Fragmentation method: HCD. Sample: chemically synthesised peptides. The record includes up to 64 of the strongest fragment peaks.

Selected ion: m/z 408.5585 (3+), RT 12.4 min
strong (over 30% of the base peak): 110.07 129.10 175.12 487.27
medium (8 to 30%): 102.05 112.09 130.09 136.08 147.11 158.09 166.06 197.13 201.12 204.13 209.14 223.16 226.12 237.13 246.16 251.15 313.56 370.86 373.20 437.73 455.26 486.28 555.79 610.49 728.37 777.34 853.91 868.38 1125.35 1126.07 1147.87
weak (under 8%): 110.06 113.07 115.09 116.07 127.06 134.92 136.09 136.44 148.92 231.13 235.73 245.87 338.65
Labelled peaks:
102.05,E immonium
110.07,H immonium
112.09,R-NH3 immonium
158.09,y1-NH3
175.12,y1
209.14,internal HV-CO
223.16,a2
231.13,b4-H2O 2+
237.13,internal HV
246.16,y2
251.15,b2
370.86,y9 3+
373.20,y6 2+
437.73,y7 2+
486.28,y4-NH3
487.27,y8 2+
555.79,y9 2+
728.37,y6-NH3
Call: IHVENQTRAR - high, 99%
Formula: C50H86N20O16
Mass error: +0.5 ppm
Share of listed intensity explained: 53%
Bond coverage: 6 of 9
Measured neutral mass: 1222.654 Da